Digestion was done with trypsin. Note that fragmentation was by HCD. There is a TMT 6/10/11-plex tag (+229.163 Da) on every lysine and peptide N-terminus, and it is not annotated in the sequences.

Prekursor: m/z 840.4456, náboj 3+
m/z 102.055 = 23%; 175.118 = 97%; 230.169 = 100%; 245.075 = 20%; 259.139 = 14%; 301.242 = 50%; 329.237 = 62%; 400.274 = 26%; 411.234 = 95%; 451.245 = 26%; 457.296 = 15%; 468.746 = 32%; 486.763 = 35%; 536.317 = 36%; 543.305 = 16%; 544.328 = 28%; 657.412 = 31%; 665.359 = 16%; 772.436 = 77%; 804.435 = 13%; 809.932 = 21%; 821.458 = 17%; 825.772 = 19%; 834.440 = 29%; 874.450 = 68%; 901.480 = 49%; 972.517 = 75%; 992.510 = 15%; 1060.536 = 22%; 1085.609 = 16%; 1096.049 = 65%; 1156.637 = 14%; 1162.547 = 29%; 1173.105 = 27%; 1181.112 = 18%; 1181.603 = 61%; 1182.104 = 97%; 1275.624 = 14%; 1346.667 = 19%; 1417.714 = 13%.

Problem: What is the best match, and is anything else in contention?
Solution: VAGSLDEALAALNEDREFLTR, highly likely

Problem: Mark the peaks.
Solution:
102.055 Imm-E
175.118 y(1)
230.169 whole tag
245.075 int. DE
259.139 y(2)-NH3
301.242 a(1)
329.237 b(1)
400.274 b(2)
411.234 y(6) 2+
457.296 b(3)
468.746 y(7) 2+
536.317 y(4)
544.328 b(4)
657.412 b(5)
665.359 y(5)
772.436 b(6)
804.435 y(6)-NH3
809.932 y(14) 2+
821.458 y(6)
834.440 precursor-H2O 3+
874.450 y(15) 2+
901.480 b(7)
972.517 b(8)
992.510 b(17) 2+
1060.536 y(19) 2+
1085.609 b(9)
1096.049 y(20) 2+
1156.637 b(10)
1162.547 y(9)-NH3
1173.105 b(20) 2+
1275.624 y(10)-NH3
1346.667 y(11)-NH3
1417.714 y(12)-NH3

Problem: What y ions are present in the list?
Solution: y1, y4, y5, y6, y7, y14, y15, y19 and y20.

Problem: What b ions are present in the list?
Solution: b1, b2, b3, b4, b5, b6, b7, b8, b9, b10, b17 and b20.